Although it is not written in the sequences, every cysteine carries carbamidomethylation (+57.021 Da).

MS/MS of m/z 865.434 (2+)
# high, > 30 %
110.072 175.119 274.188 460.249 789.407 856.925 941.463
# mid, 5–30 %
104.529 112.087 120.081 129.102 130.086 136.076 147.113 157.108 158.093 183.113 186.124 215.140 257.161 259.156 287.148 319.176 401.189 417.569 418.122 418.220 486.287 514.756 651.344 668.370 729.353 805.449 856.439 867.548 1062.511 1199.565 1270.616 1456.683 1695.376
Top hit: RFNLHTGDSIEGEVR, almost certain
Matched intensity: 76%
Bond coverage: 8 of 14
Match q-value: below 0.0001
Source protein: Transcription termination factor Rho (rho, A0ABR4RBF0)
Location: 88-102
Fragment ions:
ion	m/z
immonium H	110.072
immonium R-NH3	112.087
immonium F	120.081
y1-H2O+	157.108
y1-NH3+	158.093
y1+	175.119
y2-NH3+	257.161
y2+	274.188
b2-NH3+	287.148
b3-NH3+	401.189
b3+	418.220
y4+	460.249
b9++	514.756
b5-NH3+	651.344
b5+	668.370
y7+	789.407
p-H2O++	856.439
p-NH3++	856.925
b8+	941.463
y10+	1062.511
y11+	1199.565
b11+	1270.616
b13+	1456.683

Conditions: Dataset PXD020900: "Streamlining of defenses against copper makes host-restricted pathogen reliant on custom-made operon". Species sampled: Bordetella bronchiseptica. Recorded for this sample: material: cells; medium: Stainer-Scholte medium. Digestion of the proteins employed trypsin. Instrument = Q Exactive.